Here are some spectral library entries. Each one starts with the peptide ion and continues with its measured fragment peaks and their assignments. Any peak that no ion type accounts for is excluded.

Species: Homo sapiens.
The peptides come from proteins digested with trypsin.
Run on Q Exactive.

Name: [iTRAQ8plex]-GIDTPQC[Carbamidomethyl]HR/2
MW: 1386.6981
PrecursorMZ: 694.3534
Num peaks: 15
110.072 482 H immonium
158.093 141 y1-NH3
175.119 923 y1
312.176 191 y2
362.231 671 b1
447.318 138 a2
455.180 116 y3-NH3
475.317 161 b2
590.342 640 b3
680.294 117 y5-NH3
691.391 150 b4
697.319 370 y5
781.341 129 y6-NH3
798.367 999 y6
913.391 221 y7
How sure: 99%

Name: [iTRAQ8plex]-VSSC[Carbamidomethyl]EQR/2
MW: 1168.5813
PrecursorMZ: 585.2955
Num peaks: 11
133.043 231 C(cam) immonium
158.092 309 y1-NH3
175.119 756 y1
286.151 265 y2-NH3
303.177 999 y2
305.210 311 whole tag
376.285 151 a1
404.277 645 b1
679.280 239 y5
738.380 90 b4
766.312 784 y6
How sure: 98%